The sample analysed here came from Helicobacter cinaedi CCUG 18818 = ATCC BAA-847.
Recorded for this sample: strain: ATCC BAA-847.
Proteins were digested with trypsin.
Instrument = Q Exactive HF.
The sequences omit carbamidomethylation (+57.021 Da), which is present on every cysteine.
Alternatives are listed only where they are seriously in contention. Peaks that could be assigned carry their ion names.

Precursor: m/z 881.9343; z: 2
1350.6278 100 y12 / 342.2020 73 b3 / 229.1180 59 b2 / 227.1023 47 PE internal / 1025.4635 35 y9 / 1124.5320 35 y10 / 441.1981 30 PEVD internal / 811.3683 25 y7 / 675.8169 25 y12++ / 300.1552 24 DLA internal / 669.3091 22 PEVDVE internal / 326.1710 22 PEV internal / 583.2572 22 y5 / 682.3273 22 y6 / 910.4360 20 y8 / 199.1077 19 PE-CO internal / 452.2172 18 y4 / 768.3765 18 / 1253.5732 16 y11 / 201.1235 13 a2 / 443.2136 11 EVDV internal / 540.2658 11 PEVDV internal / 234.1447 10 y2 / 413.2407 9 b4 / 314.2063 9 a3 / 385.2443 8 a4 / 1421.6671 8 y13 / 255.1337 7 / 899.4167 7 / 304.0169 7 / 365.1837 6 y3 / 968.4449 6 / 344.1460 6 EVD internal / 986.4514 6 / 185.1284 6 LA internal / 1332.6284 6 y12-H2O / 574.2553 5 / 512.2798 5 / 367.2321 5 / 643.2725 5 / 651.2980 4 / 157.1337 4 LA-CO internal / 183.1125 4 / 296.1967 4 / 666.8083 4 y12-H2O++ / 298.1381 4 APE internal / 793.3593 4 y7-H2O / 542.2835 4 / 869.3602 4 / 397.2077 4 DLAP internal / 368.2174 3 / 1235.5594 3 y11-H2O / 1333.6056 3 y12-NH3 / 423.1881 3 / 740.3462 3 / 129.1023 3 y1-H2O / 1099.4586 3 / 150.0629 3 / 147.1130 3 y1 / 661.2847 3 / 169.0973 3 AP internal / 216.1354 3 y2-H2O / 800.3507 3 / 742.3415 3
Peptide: LDLAPEVDVEVMSMSK
P(correct): 0.99
Mods: none
Molecular formula: C75H127N17O27S2
Calculated mass: 1761.8529 Da
Error: +0.7 ppm
Protein match: Small ribosomal subunit protein uS10 (rpsJ, A0AAI8MHZ5)
Protein positions: 88-103
Measured neutral mass: 1761.854 Da